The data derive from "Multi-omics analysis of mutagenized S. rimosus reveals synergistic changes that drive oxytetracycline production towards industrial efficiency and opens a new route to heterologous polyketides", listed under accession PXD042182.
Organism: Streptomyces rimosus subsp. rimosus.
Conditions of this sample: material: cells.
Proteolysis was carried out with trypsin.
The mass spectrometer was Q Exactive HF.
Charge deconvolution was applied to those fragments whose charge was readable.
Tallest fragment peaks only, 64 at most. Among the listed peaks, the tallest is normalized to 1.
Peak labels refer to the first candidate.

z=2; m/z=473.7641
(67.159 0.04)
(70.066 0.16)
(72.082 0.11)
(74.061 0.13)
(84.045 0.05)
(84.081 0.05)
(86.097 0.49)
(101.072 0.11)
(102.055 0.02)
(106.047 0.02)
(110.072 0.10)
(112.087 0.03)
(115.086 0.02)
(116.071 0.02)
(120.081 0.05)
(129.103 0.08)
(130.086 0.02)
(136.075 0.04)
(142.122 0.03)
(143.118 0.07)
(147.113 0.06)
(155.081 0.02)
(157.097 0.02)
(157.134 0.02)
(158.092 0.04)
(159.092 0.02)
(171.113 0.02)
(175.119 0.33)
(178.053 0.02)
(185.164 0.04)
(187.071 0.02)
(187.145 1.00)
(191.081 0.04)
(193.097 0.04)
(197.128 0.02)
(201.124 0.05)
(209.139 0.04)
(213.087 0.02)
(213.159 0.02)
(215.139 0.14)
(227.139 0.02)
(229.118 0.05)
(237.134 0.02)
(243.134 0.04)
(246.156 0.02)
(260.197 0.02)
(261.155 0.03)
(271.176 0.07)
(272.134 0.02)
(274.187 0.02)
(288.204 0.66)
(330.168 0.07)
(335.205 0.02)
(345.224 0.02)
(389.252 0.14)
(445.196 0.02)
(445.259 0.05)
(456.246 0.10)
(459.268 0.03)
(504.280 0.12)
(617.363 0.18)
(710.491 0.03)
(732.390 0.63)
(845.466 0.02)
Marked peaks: 74.061 is a1, 86.097 is immonium L/I, 112.087 is immonium R-NH3, 158.092 is y1-NH3, 175.119 is y1, 187.145 is a2, 197.128 is b2-H2O, 201.124 is internal LD-CO, 215.139 is b2, 229.118 is internal LD, 271.176 is y2-NH3, 288.204 is y2, 330.168 is b3, 389.252 is y3, 445.196 is internal DIDT, 504.280 is y4, 617.363 is y5, 732.390 is y6
Peptide call: TLDIDTIR
Estimated probability: 99%
Molecular formula: C40H71N11O15 | Share of listed intensity explained: 69% | Bonds covered: 6 of 7 | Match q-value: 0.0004 | Protein: tetrahydrofolate synthase (fgs, A0ABY3Z699) | Protein's organism: Streptomyces rimosus | Neutral mass: 945.514 Da | Residues the ladder does not order: T1-L2